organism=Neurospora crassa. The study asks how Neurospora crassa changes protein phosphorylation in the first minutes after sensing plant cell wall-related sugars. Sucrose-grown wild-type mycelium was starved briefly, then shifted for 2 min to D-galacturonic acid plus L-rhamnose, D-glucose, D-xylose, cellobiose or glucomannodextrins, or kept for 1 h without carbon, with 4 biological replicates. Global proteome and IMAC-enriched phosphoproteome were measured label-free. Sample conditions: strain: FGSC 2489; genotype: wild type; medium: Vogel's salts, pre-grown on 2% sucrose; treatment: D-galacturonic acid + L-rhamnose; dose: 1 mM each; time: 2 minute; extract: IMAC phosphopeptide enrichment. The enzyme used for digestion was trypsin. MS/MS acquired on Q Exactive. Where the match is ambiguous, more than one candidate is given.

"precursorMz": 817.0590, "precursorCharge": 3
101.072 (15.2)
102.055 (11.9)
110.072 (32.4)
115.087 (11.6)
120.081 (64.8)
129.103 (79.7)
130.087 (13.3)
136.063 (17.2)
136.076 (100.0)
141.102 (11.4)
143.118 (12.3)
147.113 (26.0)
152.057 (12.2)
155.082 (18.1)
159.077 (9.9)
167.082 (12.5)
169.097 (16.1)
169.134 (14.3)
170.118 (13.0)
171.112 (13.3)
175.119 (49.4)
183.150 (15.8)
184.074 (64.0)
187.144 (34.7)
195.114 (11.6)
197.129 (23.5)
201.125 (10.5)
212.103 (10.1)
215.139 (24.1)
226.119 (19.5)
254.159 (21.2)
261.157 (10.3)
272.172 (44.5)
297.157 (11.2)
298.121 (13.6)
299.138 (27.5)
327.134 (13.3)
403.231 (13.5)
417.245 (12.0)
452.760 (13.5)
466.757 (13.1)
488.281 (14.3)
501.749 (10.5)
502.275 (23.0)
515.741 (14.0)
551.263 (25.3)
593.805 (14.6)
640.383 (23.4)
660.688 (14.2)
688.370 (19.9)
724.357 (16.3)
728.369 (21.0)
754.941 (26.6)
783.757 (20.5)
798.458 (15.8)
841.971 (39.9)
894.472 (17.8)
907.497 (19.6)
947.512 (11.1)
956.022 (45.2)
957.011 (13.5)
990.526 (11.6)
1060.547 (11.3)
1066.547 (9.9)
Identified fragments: y1 (147.11); y2 (261.16); y4 (403.23); y7 (724.36); y9 (894.47); y11 (1066.55); y1-H2O (129.10); y1-NH3 (130.09); y10-H2O (947.51); y15-NH3²⁺ (688.37); b11-H3PO4²⁺ (515.74); b12-H3PO4²⁺ (551.26); immonium Y (136.08)
Proposed sequence: S(+79.97)RS(+79.97)KGPGGGLAAIATAGLGTYAANK (confidence 0.90)
Theoretical neutral mass: 2448.1564 Da | Intensity explained: 25% | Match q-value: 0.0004 | Source protein: DUF3824 domain-containing protein (NCU02718, V5IPA8) | Taxon: Neurospora crassa | Precursor neutral mass: 2448.155 Da | Order not shown by the fragments: S1-A14, T15-A16, G17-L18, G19-Y21